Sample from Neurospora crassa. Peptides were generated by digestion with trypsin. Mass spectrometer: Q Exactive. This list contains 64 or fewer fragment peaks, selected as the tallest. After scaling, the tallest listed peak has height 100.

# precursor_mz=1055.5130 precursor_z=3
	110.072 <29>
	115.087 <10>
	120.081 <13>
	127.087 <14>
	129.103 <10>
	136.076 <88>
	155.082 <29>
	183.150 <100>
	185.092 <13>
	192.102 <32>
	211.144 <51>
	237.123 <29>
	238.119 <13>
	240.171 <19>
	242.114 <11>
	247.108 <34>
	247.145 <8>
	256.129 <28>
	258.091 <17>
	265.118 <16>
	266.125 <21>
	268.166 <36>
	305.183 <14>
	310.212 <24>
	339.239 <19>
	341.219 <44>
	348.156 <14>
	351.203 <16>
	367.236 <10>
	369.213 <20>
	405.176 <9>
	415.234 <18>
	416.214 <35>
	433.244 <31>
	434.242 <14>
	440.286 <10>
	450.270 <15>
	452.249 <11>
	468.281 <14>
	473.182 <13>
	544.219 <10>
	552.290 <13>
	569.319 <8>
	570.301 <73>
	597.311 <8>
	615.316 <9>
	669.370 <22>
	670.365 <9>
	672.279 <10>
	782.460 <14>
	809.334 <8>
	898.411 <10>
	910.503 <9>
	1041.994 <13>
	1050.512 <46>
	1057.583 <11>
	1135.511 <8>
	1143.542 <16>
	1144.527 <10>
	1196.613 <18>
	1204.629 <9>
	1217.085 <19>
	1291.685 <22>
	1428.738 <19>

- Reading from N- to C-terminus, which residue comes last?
  K, lysine.

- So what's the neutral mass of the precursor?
  In daltons, 3163.517, from (m/z − 1.00728) × 3.

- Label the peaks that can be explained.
    305.183 y3 +GTK
  433.244 y4 +Q
  570.301 y5 +H
  669.370 y6 +V
  782.460 y7 +L
  910.503 y8 +Q
  1057.583 y9 +F
  1291.685 y11 +SF
  1428.738 y12 +H
  1050.512 y18²⁺
  1143.542 y20²⁺ +GE
  1217.085 y21²⁺ +F
  265.118 b2 +YT
  129.103 y1-H2O
  415.234 y4-H2O
  416.214 y4-NH3
  552.290 y5-H2O
  1041.994 y18-NH3²⁺
  247.108 b2-H2O
  348.156 b3-H2O
  405.176 b4-H2O
  615.316 b6-H2O
  237.123 a2
  127.087 int. GP-CO
  155.082 int. GP
  183.150 int. PI-CO
  211.144 int. PI
  238.119 int. TGP-H2O
  247.145 int. VF
  256.129 int. TGP
  258.091 int. PC(cam)
  266.125 int. QH
  268.166 int. GPI
  310.212 int. PIV
  341.219 int. QLV
  367.236 int. GPIV
  369.213 int. TGPI
  473.182 int. PC(cam)TN
  544.219 int. PC(cam)TNA
  672.279 int. PC(cam)TNAQ
  110.072 Imm-H
  120.081 Imm-F
  136.076 Imm-Y

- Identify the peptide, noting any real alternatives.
  YTTGPIVFGEPC(cam)TNAQHSFFQLVHQGTK [0.99]

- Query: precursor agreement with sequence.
  That is an error of -0.4 ppm, since the calculated m/z is 1055.5135.

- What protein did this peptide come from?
  Glucose-6-phosphate isomerase (pgi-1, Q7S986), residues 385 to 412.

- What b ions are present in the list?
  b2.

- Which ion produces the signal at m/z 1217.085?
  m/z 1217.085, ion y21²⁺, the last 21 residues (FGEPCTNAQHSFFQLVHQGTK), charge 2+.